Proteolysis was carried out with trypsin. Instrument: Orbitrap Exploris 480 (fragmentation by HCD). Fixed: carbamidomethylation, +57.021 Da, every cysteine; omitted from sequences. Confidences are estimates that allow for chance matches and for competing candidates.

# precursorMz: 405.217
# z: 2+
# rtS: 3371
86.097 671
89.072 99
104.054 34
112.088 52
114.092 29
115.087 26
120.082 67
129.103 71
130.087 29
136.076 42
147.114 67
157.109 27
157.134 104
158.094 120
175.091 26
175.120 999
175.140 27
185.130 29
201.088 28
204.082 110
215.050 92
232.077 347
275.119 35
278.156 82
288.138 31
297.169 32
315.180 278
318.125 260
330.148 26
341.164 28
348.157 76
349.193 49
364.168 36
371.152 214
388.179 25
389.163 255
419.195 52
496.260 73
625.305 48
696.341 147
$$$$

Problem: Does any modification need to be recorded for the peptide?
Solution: No reportable modification.

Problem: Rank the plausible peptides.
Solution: {"IAEFAMK": "99%"}

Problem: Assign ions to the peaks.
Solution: 86.097 is Imm-L/I | 104.054 is Imm-M | 120.082 is Imm-F | 129.103 is y1-H2O | 130.087 is y1-NH3 | 147.114 is y1 | 157.134 is a2 | 185.130 is b2 | 278.156 is y2 | 330.148 is int AEF-H2O | 348.157 is int AEF | 349.193 is y3 | 419.195 is int AEFA | 496.260 is y4 | 625.305 is y5 | 696.341 is y6

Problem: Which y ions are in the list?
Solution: y1, y2, y3, y4, y5 and y6.

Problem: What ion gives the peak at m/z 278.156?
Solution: You are looking at y2 at m/z 278.156, which corresponds to the last 2 residues (MK), charge 1+.